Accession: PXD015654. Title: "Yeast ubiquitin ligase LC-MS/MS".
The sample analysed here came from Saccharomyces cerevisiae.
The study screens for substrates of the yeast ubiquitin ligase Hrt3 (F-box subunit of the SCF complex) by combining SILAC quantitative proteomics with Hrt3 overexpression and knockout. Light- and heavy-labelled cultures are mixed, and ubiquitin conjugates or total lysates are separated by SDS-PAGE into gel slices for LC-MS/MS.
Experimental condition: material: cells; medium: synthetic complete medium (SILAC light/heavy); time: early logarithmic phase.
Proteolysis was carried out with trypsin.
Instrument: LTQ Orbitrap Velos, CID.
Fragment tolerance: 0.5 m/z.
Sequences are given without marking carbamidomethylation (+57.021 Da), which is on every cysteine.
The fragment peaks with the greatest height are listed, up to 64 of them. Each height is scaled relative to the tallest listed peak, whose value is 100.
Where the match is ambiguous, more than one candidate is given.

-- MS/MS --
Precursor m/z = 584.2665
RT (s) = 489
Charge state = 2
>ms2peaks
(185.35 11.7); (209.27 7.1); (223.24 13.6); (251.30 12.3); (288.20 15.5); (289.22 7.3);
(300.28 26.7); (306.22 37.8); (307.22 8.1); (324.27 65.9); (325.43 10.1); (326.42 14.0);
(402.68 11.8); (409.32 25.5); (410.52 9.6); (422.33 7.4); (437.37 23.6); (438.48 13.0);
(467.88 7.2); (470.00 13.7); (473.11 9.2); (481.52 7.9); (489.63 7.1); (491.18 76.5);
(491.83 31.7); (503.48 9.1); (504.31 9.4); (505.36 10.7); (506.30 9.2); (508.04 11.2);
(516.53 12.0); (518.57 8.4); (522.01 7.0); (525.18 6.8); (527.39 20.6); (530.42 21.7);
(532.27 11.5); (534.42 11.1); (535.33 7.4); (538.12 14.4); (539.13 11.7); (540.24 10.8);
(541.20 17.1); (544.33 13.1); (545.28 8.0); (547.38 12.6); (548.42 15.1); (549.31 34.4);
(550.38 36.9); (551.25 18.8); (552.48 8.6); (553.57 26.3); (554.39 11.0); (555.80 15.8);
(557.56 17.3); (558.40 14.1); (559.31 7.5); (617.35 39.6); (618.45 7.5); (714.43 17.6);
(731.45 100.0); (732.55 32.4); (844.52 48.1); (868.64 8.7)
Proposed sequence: GEHINSTEDR[+10.0083]
Match probability: 99%
Alternatives: nothing close
Mods: a heavy SILAC label on R10; Matched intensity: 47%; Bond coverage: 7 of 9; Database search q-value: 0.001; Source protein: Glucose-6-phosphate isomerase (PGI1, P12709); Organism: Saccharomyces cerevisiae
Fragment matches: 185.35 (y1) | 300.28 (y2) | 530.42 (y4) | 617.35 (y5) | 731.45 (y6) | 844.52 (y7) | 491.18 (y8++) | 324.27 (b3) | 437.37 (b4) | 868.64 (b8) | 714.43 (y6-NH3) | 306.22 (b3-H2O) | 534.42 (b5-NH3) | 409.32 (a4) | 618.45 (y5 M+1) | 732.55 (y6 M+1)